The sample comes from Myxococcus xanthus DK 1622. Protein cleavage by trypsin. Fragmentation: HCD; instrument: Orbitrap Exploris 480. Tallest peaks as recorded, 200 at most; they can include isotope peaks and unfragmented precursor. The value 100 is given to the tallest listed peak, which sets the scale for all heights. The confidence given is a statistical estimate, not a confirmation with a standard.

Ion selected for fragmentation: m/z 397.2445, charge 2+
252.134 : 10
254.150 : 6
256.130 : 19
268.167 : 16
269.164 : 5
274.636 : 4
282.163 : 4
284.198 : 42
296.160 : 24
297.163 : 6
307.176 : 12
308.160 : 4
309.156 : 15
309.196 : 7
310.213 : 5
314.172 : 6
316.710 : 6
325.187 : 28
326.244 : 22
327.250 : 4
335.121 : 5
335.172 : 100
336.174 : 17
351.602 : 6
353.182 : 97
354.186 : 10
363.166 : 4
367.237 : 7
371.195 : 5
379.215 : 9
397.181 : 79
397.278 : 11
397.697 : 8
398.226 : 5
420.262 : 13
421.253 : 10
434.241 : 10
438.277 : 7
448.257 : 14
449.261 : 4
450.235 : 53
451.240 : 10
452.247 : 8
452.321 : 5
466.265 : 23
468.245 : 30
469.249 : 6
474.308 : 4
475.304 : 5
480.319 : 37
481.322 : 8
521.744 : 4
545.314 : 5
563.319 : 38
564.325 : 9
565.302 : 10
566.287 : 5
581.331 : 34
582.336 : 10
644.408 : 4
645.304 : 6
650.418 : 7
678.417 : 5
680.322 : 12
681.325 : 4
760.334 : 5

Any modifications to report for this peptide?
The answer is no.

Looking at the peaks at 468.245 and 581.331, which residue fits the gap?
The residue matching the gap of 113.086 is leucine or isoleucine (L/I), residue mass 113.084.

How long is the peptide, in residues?
It contains 8 residues.

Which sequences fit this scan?
VILPGPTP 0.99

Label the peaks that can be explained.
| m/z | ion |
|---|---|
| 252.134 | internal PGP |
| 256.130 | internal GPT |
| 268.167 | internal LPG |
| 296.160 | y3-H2O |
| 297.163 | y3-H2O isotope |
| 314.172 | y3 |
| 326.244 | b3 |
| 327.250 | b3 isotope |
| 353.182 | y4-H2O |
| 354.186 | y4-H2O isotope |
| 371.195 | y4 |
| 450.235 | y5-H2O |
| 451.240 | y5-H2O isotope |
| 452.321 | a5 |
| 468.245 | y5 |
| 469.249 | y5 isotope |
| 480.319 | b5 |
| 481.322 | b5 isotope |
| 563.319 | y6-H2O |
| 564.325 | y6-H2O isotope |
| 581.331 | y6 |
| 582.336 | y6 isotope |
| 678.417 | b7 |

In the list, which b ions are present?
b3, b5 and b7.

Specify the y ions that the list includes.
y3, y4, y5 and y6.